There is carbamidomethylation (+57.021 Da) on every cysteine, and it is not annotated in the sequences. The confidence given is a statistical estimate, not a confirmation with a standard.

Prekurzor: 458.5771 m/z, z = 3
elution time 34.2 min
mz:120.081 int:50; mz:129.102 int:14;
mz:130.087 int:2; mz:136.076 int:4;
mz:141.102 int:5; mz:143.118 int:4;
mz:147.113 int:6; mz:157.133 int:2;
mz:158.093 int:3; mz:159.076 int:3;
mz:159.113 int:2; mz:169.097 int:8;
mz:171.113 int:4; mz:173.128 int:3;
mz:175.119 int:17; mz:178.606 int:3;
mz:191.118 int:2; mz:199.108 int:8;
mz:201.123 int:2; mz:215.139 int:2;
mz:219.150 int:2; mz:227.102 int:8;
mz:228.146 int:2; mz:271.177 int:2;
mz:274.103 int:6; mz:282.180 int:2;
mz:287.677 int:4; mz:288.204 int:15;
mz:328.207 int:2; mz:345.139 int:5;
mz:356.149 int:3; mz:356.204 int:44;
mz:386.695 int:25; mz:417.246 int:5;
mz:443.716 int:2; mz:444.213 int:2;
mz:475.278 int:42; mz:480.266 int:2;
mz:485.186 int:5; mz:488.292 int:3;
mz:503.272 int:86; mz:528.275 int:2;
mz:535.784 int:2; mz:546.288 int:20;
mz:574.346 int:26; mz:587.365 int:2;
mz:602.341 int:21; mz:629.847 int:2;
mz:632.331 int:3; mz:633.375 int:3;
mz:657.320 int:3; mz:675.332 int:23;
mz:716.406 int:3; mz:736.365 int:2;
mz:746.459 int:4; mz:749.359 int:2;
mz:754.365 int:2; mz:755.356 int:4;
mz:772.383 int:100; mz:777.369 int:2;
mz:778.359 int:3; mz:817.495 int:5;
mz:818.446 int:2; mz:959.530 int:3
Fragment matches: 772.383: y6, 503.272: b4, 120.081: imm(F), 356.204: b3, 475.278: a4, 574.346: a5, 386.695: y6^2, 675.332: y5, 602.341: b5, 546.288: y4, 175.119: y1, 288.204: y2, 199.108: int. PE-CO, 227.102: int. PE, 417.246: y3, 485.186: int. PEEE, 755.356: y6-NH3, 158.093: y1-NH3, 657.320: y5-H2O, 178.606: b3^2, 228.146: b2, 328.207: a3, 271.177: y2-NH3, 528.275: y4-H2O
Best hit: RAQFVPEEEIR (prob. 99%)
Modifications: none; Chemical formula: C60H96N18O19; Theoretical neutral mass: 1372.7099 Da; Precursor error: -0.3 ppm; Backbone bonds with an ion: 9 of 10; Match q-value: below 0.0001; Source protein: Complement C4B (Chido/Rodgers blood group) (LOC127366977, A0A8C4ES51); Species: Dicentrarchus labrax; Residues the ladder does not order: R1-A2
Likely also present: LGLESGVEVGQKR (3+), giving 171.113: b2, 488.292: y4, 587.365: y5, 716.406: y6, 959.530: y9

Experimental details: The sample derives from Dicentrarchus labrax. Sample details: material: blood serum. Proteolysis was carried out with trypsin. Instrument of acquisition: Orbitrap Exploris 480.